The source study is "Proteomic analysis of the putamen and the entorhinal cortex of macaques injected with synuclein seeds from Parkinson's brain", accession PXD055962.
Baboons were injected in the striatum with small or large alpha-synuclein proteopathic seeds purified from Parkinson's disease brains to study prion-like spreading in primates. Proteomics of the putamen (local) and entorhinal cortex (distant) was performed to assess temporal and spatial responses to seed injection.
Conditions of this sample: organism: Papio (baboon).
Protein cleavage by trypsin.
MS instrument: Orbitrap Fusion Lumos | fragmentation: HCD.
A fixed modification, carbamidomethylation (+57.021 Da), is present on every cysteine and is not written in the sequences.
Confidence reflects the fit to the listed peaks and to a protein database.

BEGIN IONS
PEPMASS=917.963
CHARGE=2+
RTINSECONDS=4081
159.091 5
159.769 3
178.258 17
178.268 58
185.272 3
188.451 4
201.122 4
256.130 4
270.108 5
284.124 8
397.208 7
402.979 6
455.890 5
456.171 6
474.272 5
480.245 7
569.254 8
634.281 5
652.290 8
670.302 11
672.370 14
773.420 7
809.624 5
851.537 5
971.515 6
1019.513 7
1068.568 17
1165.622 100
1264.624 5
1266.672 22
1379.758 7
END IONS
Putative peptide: DGPN[Deamidated]ALTPPPTTPEWIK
Match probability: 0.95
Elemental formula: C84H127N19O27
Matched intensity: 62%
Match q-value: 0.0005
Source protein: Sodium/potassium-transporting ATPase subunit alpha (ATP1A1, A0A2I3LI24)
Observed mass: 1833.911 Da
Stretches of unproven order: D1-P3, N4-A5, P10-T11, P13-K17
Fragment matches: 159.091 immonium W; 270.108 b3; 284.124 internal-PN[Deamidated]A; 397.208 internal-PN[Deamidated]AL; 456.171 b5; 569.254 b6; 652.290 b7-H2O; 670.302 b7; 672.370 y5; 773.420 y6; 971.515 y8; 1068.568 y9; 1165.622 y10; 1266.672 y11; 1379.758 y12